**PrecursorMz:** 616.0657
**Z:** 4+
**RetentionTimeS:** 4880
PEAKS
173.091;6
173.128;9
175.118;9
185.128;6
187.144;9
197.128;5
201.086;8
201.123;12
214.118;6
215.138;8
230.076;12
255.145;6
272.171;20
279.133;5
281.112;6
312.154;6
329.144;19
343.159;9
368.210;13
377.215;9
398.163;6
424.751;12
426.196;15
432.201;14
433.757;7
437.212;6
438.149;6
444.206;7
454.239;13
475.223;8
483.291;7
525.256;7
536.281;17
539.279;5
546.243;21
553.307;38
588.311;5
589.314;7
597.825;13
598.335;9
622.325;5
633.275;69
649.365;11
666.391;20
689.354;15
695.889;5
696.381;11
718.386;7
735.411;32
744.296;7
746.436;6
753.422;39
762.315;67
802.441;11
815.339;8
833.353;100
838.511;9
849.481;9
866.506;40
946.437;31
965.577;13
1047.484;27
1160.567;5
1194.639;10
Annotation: 173.091 = AE-CO internal; 173.128 = LS-CO internal; 175.118 = y1; 185.128 = IA internal; 187.144 = LT-CO internal; 197.128 = LT-H2O internal; 201.086 = AE internal; 201.123 = LS internal; 214.118 = VN internal; 215.138 = LT internal; 230.076 = ND internal; 255.145 = y2-NH3; 272.171 = y2; 329.144 = VND internal; 343.159 = NDL internal; 432.201 = y3; 444.206 = NDLT internal; 546.243 = y4; 633.275 = y5; 762.315 = y6; 815.339 = y7-H2O; 833.353 = y7; 946.437 = y8; 1047.484 = y9; 1160.567 = y10
Rank 1: [Carbamyl]-M[Oxidation]RDVVLSIVNDLTIAESNC[Carbamidomethyl]PR
Posterior probability: 0.90
Modifications: carbamylation on the N-terminus, oxidation on M1 and carbamidomethylation on C19; Elemental formula: C101H173N31O36S2; Theoretical neutral mass: 2460.2101 Da; Precursor mass error: +9.6 ppm; Matched intensity: 51%; Observed mass: 2460.234 Da

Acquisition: Species sampled: Homo sapiens. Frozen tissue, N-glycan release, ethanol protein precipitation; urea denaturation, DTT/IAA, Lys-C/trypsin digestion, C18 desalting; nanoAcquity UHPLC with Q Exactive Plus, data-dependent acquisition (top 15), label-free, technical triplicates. Sample details: material: lung tissue; clinical group: lung adenocarcinoma tumor; method: nanoLC-MS/MS, Q Exactive Plus, data-dependent, label-free. The digest was prepared with trypsin. Dissociation method: HCD.